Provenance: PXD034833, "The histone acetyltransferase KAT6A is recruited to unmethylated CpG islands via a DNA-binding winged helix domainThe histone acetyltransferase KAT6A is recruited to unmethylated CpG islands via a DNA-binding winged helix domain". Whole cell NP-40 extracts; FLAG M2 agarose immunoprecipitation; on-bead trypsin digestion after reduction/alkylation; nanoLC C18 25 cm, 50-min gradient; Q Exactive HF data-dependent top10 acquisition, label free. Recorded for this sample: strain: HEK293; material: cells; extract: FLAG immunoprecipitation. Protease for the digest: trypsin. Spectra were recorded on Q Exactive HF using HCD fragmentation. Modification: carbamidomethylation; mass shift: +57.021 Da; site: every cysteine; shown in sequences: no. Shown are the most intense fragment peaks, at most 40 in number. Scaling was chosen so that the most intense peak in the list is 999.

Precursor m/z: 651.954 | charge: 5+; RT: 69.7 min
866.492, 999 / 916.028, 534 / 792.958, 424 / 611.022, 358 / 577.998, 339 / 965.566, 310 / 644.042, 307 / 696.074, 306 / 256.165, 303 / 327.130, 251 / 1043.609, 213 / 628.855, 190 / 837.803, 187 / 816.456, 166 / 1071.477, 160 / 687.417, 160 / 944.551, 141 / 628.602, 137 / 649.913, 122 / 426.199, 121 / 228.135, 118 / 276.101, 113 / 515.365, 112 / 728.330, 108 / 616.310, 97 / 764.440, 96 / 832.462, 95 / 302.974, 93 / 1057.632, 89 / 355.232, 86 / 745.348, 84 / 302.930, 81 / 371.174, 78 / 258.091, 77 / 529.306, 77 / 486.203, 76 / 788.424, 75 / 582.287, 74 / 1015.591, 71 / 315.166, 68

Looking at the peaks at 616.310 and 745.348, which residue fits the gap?
Observed 129.038, residue mass 129.043, matched to glutamate (E).

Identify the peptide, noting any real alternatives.
GMSLNLEPDNVGVVVFGNDKLIKEGDIVKR
Est. probability: 0.99

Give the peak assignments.
228.135 is internal LN; 256.165 is internal VGV; 258.091 is b3-H2O; 276.101 is b3; 315.166 is internal SLN; 327.130 is internal PDN; 355.232 is internal VGVV; 371.174 is b4-H2O; 426.199 is internal PDNV; 486.203 is b5-NH3; 515.365 is y4; 577.998 is y15^3+; 582.287 is internal PDNVGV; 611.022 is y16^3+; 616.310 is b6; 644.042 is y17^3+; 649.913 is y11^2+; 687.417 is y6; 696.074 is y19^3+; 728.330 is b7-NH3; 745.348 is b7; 764.440 is y13^2+; 792.958 is y14^2+; 816.456 is y7; 837.803 is y23^3+; 866.492 is y15^2+; 916.028 is y16^2+; 944.551 is y8; 965.566 is y17^2+; 1043.609 is y19^2+; 1057.632 is y9; 1071.477 is b10